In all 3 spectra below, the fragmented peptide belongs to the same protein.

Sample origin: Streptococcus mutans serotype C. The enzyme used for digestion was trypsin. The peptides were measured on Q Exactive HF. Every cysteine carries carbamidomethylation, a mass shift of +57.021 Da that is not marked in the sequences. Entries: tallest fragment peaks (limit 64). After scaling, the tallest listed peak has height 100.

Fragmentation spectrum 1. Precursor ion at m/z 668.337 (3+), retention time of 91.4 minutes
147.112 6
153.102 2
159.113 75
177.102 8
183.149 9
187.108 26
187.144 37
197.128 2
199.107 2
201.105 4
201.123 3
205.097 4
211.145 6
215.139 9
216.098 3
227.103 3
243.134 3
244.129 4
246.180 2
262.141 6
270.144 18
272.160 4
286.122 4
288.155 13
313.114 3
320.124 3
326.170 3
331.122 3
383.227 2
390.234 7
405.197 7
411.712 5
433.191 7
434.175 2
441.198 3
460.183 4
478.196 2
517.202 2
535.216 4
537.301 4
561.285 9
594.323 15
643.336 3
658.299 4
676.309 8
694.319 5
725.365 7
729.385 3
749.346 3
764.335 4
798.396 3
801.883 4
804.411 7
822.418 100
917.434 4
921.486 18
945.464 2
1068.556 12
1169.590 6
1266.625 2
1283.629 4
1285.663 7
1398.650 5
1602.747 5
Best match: SVTIGFDNTFVPMGFKDK
ID confidence: 99%
Lower-ranked matches: none found
Ion assignments: y1 = 147.112, a2 = 159.113, GF-CO internal = 177.102, b2 = 187.108, TI-CO internal = 187.144, VP internal = 197.128, VT internal = 201.123, GF internal = 205.097, TI internal = 215.139, NT internal = 216.098, y2-H2O = 244.129, y2 = 262.141, b3-H2O = 270.144, TIG internal = 272.160, PMG internal = 286.122, b3 = 288.155, DNT-H2O internal = 313.114, GFD internal = 320.124, DNT internal = 331.122, b4-H2O = 383.227, y3 = 390.234, y7²⁺ = 411.712, PMGF internal = 433.191, FDNT internal = 478.196, y4 = 537.301, PMGFK internal = 561.285, y5 = 594.323, PMGFKD internal = 676.309, y6 = 725.365, y14²⁺ = 801.883, y7-H2O = 804.411, y7 = 822.418, b9-H2O = 917.434, y8 = 921.486, y9 = 1068.556, y10 = 1169.590, y11-NH3 = 1266.625, y14 = 1602.747

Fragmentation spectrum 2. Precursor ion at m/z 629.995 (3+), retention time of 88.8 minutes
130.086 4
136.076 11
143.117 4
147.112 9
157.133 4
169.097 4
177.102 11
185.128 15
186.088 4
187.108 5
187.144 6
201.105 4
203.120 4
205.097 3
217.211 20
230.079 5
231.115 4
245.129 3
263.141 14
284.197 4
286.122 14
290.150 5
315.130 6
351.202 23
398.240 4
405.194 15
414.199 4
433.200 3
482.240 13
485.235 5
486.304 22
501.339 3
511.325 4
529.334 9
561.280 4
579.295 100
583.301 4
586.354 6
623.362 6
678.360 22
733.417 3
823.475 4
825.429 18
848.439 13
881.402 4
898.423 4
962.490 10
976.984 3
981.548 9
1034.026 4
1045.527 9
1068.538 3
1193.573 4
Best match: KSVTIGFDNTFVPMGFK
ID confidence: 99%
Lower-ranked matches: none found
Ion assignments: y1-NH3 = 130.086, y1 = 147.112, SV-H2O internal = 169.097, GF-CO internal = 177.102, SV internal = 187.108, GF internal = 205.097, PMG internal = 286.122, y5²⁺ = 290.150, y3 = 351.202, b4-H2O = 398.240, y4 = 482.240, a5 = 501.339, b5-H2O = 511.325, b5 = 529.334, y5 = 579.295, b6 = 586.354, y6 = 678.360, b7 = 733.417, y7 = 825.429, b8 = 848.439, b9 = 962.490, b10-H2O = 1045.527, b11-NH3 = 1193.573

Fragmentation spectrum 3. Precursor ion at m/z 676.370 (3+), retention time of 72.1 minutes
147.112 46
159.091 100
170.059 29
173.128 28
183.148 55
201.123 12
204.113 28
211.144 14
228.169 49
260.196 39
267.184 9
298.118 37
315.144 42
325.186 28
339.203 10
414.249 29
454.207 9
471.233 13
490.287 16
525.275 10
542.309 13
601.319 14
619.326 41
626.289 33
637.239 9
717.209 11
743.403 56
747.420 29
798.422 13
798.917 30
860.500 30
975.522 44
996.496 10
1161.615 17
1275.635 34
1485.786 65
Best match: VKWQPINWDLKETELK
ID confidence: 99%
Lower-ranked matches: none found
Ion assignments: y1 = 147.112, imm. W = 159.091, b2-NH3 = 211.144, b2 = 228.169, y2 = 260.196, WQ internal = 315.144, PIN internal = 325.186, QPI internal = 339.203, b3 = 414.249, y4 = 490.287, b4-NH3 = 525.275, b4 = 542.309, y5-H2O = 601.319, y5 = 619.326, PINWD internal = 626.289, y12²⁺ = 743.403, y6 = 747.420, y13-H2O²⁺ = 798.422, y13-NH3²⁺ = 798.917, y7 = 860.500, y8 = 975.522, y9 = 1161.615, y10 = 1275.635, y12 = 1485.786

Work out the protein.
Amino acid ABC transporter substrate-binding protein (IGS65_002410, A0AAX1K3R8).

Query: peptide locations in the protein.
KSVTIGFDNTFVPMGFK (40-56), SVTIGFDNTFVPMGFKDK (41-58), VKWQPINWDLKETELK (81-96).

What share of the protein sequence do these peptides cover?
13% of the protein: 35 of 277 residues.